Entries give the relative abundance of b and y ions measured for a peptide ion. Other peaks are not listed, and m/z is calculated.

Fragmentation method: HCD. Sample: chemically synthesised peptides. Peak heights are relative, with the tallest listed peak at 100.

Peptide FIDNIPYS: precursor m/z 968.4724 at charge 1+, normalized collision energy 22
* 261.160 (2) <b2+>
* 366.166 (33) <y3+>
* 376.187 (2) <b3+>
* 479.250 (3) <y4+>
* 490.230 (37) <b4+>
* 603.314 (100) <b5+>
* 700.366 (3) <b6+>
* 863.430 (4) <b7+>

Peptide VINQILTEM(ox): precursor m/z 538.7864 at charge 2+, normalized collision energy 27
* 166.053 (100) <y1+>
* 213.160 (12) <b2+>
* 295.096 (16) <y2+>
* 327.203 (4) <b3+>
* 396.144 (25) <y3+>
* 455.261 (17) <b4+>
* 509.228 (16) <y4+>
* 568.345 (17) <b5+>
* 622.312 (2) <y5+>
* 681.429 (5) <b6+>
* 782.477 (3) <b7+>
* 864.413 (4) <y7+>

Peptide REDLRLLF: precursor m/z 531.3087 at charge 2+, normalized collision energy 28
* 166.086 (12) <y1+>
* 279.170 (7) <y2+>
* 286.151 (5) <b2+>
* 335.685 (14) <b5++>
* 392.227 (11) <b6++>
* 401.178 (92) <b3+>
* 448.769 (37) <b7++>
* 514.262 (4) <b4+>
* 661.440 (100) <y5+>
* 776.466 (7) <y6+>
* 905.509 (9) <y7+>

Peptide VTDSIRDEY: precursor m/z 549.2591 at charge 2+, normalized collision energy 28
* 182.081 (11) <y1+>
* 201.123 (31) <b2+>
* 316.150 (3) <b3+>
* 403.182 (2) <b4+>
* 458.722 (2) <b8++>
* 499.725 (4) <y8++>
* 582.252 (10) <y4+>
* 672.367 (2) <b6+>
* 695.336 (9) <y5+>
* 782.368 (30) <y6+>
* 787.394 (2) <b7+>
* 897.395 (100) <y7+>
* 916.437 (9) <b8+>
* 998.443 (55) <y8+>

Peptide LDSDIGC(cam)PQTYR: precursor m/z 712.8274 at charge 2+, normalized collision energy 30
* 175.119 (9) <y1+>
* 229.118 (21) <b2+>
* 316.150 (7) <b3+>
* 338.182 (5) <y2+>
* 412.690 (2) <y6++>
* 431.177 (32) <b4+>
* 439.230 (4) <y3+>
* 497.742 (1) <y8++>
* 544.261 (5) <b5+>
* 567.289 (2) <y4+>
* 664.341 (61) <y5+>
* 761.313 (1) <b7+>
* 824.372 (22) <y6+>
* 881.393 (100) <y7+>
* 994.477 (18) <y8+>
* 1109.504 (9) <y9+>
* 1196.536 (15) <y10+>
* 1311.563 (5) <y11+>

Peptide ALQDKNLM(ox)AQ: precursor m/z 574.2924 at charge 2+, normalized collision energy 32
* 147.076 (100) <y1+>
* 185.128 (30) <b2+>
* 218.114 (69) <y2+>
* 365.149 (12) <y3+>
* 556.309 (12) <b5+>
* 670.352 (12) <b6+>
* 783.436 (19) <b7+>
* 835.398 (30) <y7+>
* 930.471 (12) <b8+>
* 963.456 (18) <y8+>
* 1001.508 (15) <b9+>

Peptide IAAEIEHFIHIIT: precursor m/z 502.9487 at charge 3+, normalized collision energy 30
* 120.066 (12) <y1+>
* 185.128 (44) <b2+>
* 233.150 (20) <y2+>
* 256.166 (3) <b3+>
* 346.234 (2) <y3+>
* 385.208 (5) <b4+>
* 440.756 (2) <y7++>
* 483.293 (10) <y4+>
* 561.819 (4) <y9++>
* 581.306 (100) <b10++>
* 626.340 (5) <y10++>
* 627.335 (3) <b6+>
* 637.848 (21) <b11++>
* 661.859 (21) <y11++>
* 697.377 (29) <y12++>
* 743.445 (3) <y6+>
* 880.504 (6) <y7+>
* 911.462 (19) <b8+>
* 1009.547 (5) <y8+>
* 1024.546 (17) <b9+>
* 1161.605 (6) <b10+>

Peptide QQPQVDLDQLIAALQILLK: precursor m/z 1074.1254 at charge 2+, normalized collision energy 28
* 147.113 (2) <y1+>
* 257.124 (16) <b2+>
* 260.197 (4) <y2+>
* 354.177 (1) <b3+>
* 373.281 (8) <y3+>
* 482.236 (1) <b4+>
* 486.365 (5) <y4+>
* 581.304 (3) <b5+>
* 614.424 (6) <y5+>
* 727.508 (7) <y6+>
* 798.545 (10) <y7+>
* 809.415 (2) <b7+>
* 869.582 (20) <y8+>
* 946.067 (100) <y17++>
* 982.666 (16) <y9+>
* 1095.750 (9) <y10+>
* 1165.585 (1) <b10+>
* 1223.809 (8) <y11+>
* 1278.669 (3) <b11+>
* 1338.836 (13) <y12+>
* 1349.706 (1) <b12+>
* 1451.920 (7) <y13+>
* 1566.947 (13) <y14+>
* 1666.015 (4) <y15+>
* 1891.126 (6) <y17+>

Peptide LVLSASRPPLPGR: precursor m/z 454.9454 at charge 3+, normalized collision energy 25
* 213.160 (12) <b2+>
* 440.262 (2) <y8++>
* 475.780 (7) <y9++>
* 519.296 (29) <y10++>
* 575.838 (100) <y11++>
* 625.372 (7) <y12++>
* 636.383 (2) <y6+>

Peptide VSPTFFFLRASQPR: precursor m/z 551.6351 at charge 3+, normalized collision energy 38
* 175.119 (5) <y1+>
* 187.108 (14) <b2+>
* 272.172 (7) <y2+>
* 357.704 (2) <y6++>
* 400.230 (2) <y3+>
* 414.246 (3) <y7++>
* 487.262 (4) <y4+>
* 487.780 (10) <y8++>
* 558.299 (10) <y5+>
* 561.314 (29) <y9++>
* 634.849 (71) <y10++>
* 685.372 (100) <y11++>
* 691.367 (2) <b12++>
* 733.899 (64) <y12++>
* 777.415 (15) <y13++>

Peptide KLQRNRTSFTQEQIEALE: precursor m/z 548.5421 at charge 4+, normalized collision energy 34
* 148.060 (100) <y1+>
* 261.145 (18) <y2+>
* 411.567 (1) <b10+++>
* 454.253 (5) <b11+++>
* 497.267 (15) <b12+++>
* 539.953 (22) <b13+++>
* 566.323 (2) <b9++>
* 577.648 (3) <b14+++>
* 616.847 (5) <b10++>
* 620.662 (2) <b15+++>
* 644.341 (2) <b16+++>
* 680.876 (14) <b11++>
* 745.397 (24) <b12++>
* 809.426 (46) <b13++>
* 865.968 (11) <b14++>
* 930.490 (21) <b15++>
* 966.008 (11) <b16++>

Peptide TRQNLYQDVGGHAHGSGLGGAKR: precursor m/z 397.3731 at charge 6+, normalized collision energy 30
* 175.119 (28) <y1+>
* 216.140 (12) <y4++>
* 244.651 (30) <y5++>
* 250.632 (3) <b4++>
* 258.156 (12) <b2+>
* 301.193 (7) <y6++>
* 303.214 (7) <y2+>
* 307.174 (3) <b5++>
* 329.703 (3) <y7++>
* 337.521 (3) <y11+++>
* 374.251 (3) <y3+>
* 383.207 (10) <y12+++>
* 386.215 (15) <b3+>
* 388.706 (7) <b6++>
* 401.730 (10) <y9++>
* 402.215 (14) <y13+++>
* 421.222 (51) <y14+++>
* 431.272 (19) <y4+>
* 454.245 (4) <y15+++>
* 470.260 (19) <y10++>
* 488.294 (100) <y5+>
* 492.587 (7) <y16+++>
* 500.258 (91) <b4+>
* 505.778 (12) <y11++>
* 574.308 (8) <y12++>
* 601.378 (10) <y6+>
* 602.818 (3) <y13++>
* 613.342 (38) <b5+>
* 631.329 (42) <y14++>
* 658.399 (12) <y7+>
* 680.863 (2) <y15++>
* 745.432 (10) <y8+>
* 776.405 (9) <b6+>
* 802.453 (26) <y9+>
* 939.512 (10) <y10+>
* 1010.549 (3) <y11+>